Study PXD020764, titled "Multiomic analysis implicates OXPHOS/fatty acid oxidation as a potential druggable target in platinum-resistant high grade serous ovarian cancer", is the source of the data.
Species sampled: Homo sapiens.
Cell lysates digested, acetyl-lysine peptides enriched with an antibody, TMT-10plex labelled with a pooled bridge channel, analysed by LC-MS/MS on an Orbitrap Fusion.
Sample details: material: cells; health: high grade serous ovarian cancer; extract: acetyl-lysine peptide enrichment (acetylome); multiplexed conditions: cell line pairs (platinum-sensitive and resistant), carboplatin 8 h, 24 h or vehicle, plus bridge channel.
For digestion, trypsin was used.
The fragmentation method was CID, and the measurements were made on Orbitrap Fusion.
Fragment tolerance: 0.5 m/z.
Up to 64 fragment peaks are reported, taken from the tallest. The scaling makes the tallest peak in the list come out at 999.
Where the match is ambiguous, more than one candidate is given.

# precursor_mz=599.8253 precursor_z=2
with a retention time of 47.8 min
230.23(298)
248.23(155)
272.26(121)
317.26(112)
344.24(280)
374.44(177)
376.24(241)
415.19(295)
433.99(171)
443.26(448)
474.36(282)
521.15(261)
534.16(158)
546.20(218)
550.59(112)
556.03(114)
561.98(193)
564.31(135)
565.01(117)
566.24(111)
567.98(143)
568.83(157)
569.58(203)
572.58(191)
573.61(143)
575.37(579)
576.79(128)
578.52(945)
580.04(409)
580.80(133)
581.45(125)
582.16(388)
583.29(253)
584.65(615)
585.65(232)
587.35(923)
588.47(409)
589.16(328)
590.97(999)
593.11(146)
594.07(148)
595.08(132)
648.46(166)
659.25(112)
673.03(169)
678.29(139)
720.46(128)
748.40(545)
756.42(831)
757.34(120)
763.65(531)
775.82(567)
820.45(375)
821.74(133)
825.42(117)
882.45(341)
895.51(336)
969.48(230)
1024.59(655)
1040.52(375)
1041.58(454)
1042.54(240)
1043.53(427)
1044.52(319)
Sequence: (tmt)-SGFGK(ac)FER
ID confidence: 99%
PTMs: a TMT 6/10/11-plex tag on the N-terminus and acetylation on K5
Molecular formula: C52[13C]4H84N13[15N]O15
Precursor error: +1.3 ppm
Intensity explained: 18%
Backbone bonds with an ion: 6 of 7
Protein match: ATP-dependent RNA helicase DDX3X (DDX3X, O00571)
Neutral mass: 1197.636 Da
Peak annotations: 317.26 (b1) | 590.97 (prec-H2O(2+)) | 678.29 (y5) | 720.46 (a5) | 748.40 (b5) | 825.42 (y6) | 882.45 (y7) | 895.51 (b6) | 1024.59 (b7)